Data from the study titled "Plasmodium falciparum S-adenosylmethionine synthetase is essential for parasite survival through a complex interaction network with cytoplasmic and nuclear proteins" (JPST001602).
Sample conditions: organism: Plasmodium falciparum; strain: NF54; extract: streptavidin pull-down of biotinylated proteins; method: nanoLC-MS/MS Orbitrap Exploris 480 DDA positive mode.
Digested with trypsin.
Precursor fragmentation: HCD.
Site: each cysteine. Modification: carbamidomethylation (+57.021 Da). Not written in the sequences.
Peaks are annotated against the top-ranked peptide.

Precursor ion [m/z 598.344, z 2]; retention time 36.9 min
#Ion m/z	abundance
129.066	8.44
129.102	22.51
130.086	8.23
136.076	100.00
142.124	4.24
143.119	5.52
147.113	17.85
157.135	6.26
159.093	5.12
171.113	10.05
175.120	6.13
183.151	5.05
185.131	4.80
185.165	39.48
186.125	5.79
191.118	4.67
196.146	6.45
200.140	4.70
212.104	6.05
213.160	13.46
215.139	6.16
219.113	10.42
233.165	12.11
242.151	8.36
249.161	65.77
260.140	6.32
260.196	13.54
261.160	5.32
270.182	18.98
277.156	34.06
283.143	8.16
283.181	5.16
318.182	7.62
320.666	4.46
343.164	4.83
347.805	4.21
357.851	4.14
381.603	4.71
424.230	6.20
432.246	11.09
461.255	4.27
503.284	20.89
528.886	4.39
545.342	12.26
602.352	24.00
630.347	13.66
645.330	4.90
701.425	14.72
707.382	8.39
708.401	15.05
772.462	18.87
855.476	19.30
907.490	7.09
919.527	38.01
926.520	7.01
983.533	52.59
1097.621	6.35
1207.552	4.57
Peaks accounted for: 147.113 is y1 +K, 260.196 is y2 +L, 432.246 is y4 +GD, 503.284 is y5 +A, 602.352 is y6 +V, 701.425 is y7 +V, 772.462 is y8 +A, 919.527 is y9 +F, 277.156 is b2 +YL, 129.102 is y1-H2O, 130.086 is y1-NH3, 249.161 is a2, 129.066 is int AG, 143.119 is int AV-CO, 171.113 is int AV, 191.118 is int FA-CO, 219.113 is int FA, 233.165 is int LF-CO, 261.160 is int LF, 270.182 is int AVV, 318.182 is int FAV, 343.164 is int VAGD, 136.076 is imm(Y)
Sequences that fit: {"YLFAVVAGDLK": "secure, 99%"}
PTMs: none
Formula: C58H90N12O15
Intensity explained: 59%
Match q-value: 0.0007
Neutral mass: 1194.673 Da
Termini: one end was not made by the enzyme
Order taken from the database: Y1-L2, G8-D9